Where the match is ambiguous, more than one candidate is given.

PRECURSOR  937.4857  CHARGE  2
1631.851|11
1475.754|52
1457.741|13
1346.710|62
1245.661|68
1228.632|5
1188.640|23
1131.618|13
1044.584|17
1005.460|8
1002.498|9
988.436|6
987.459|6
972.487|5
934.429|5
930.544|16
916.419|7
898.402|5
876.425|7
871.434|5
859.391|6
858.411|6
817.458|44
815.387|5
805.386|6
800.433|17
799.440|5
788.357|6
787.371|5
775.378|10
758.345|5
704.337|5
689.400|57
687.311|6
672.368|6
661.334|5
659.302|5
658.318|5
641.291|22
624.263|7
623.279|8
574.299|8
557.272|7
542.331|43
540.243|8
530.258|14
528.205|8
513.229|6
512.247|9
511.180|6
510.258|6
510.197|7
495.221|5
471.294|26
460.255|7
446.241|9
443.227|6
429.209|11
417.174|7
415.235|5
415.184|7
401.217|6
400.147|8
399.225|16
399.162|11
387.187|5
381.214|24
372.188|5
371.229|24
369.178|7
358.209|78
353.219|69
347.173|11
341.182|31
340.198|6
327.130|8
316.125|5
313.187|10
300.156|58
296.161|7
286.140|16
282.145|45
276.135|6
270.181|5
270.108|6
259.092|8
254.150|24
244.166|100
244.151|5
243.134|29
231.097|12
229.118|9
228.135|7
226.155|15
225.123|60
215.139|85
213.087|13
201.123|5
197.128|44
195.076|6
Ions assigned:
244.17,y2
358.21,y3
471.29,y4
542.33,y5
689.40,y6
817.46,y7
930.54,y8
1044.58,y9
1131.62,y10
1188.64,y11
1245.66,y12
1346.71,y13
1475.75,y14
1631.85,y16
243.13,b2
300.16,b3
399.23,b4
226.16,y2-H2O
340.20,y3-H2O
341.18,y3-NH3
672.37,y6-NH3
800.43,y7-NH3
1228.63,y12-NH3
1457.74,y14-H2O
225.12,b2-H2O
282.15,b3-H2O
381.21,b4-H2O
510.26,b5-H2O
215.14,a2
371.23,a4
201.12,VE-CO internal
213.09,ET-H2O internal
228.14,NI internal
229.12,VE internal
231.10,ET internal
270.18,IGV internal
276.14,QF internal
286.14,GVE internal
316.13,GGSN internal
347.17,QFA internal
372.19,GSNI internal
387.19,GVET internal
443.23,SNIQ internal
446.24,FAIN internal
460.26,IQFA internal
Leading candidate: EIGVETGGSNIQFAINPK
Est. probability: 0.99
Precursor error: -0.7 ppm
Cleavages seen: 15 of 17
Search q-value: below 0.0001
Protein: Carbamoyl-phosphate synthase, medium subunit (carB1, Q8KBW0)
Neutral mass: 1872.957 Da

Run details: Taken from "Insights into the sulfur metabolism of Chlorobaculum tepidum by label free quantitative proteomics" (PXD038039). The sample was prepared from Chlorobaculum tepidum TLS. The sample: material: whole cell lysate; time: 40 hours post incubation. The digestion used trypsin. Fragmentation used: HCD.